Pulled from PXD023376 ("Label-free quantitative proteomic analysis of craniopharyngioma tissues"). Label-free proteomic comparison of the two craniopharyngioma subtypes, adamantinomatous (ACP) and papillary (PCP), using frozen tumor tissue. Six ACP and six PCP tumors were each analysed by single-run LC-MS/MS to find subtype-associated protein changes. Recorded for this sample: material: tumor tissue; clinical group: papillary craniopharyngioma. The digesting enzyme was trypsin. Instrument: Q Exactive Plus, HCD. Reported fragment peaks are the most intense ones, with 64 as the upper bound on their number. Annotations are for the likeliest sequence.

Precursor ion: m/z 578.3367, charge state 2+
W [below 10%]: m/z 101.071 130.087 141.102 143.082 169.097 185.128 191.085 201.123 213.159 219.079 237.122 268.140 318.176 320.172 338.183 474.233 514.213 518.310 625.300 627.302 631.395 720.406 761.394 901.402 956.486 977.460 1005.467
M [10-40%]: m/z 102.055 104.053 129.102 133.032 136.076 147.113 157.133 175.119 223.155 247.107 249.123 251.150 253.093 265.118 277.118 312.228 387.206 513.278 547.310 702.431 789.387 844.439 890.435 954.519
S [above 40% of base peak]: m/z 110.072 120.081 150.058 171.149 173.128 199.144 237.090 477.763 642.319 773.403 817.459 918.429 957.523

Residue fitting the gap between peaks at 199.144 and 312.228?
The two peaks differ by 113.084; this matches leucine or isoleucine (L/I), residue mass 113.084.

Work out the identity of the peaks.
147.113 [y1]; 547.310 [y5]; 773.403 [y7]; 387.206 [y7++]; 844.439 [y8]; 957.523 [y9]; 199.144 [b2]; 312.228 [b3]; 129.102 [y1-H2O]; 130.087 [y1-NH3]; 171.149 [a2]; 514.213 [PETGE internal]; 627.302 [PETGEL internal]; 102.055 [Imm-E]

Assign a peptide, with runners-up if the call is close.
VVLAPETGELK
Posterior probability: 99%
Runners-up: none in contention

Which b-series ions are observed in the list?
b2 and b3.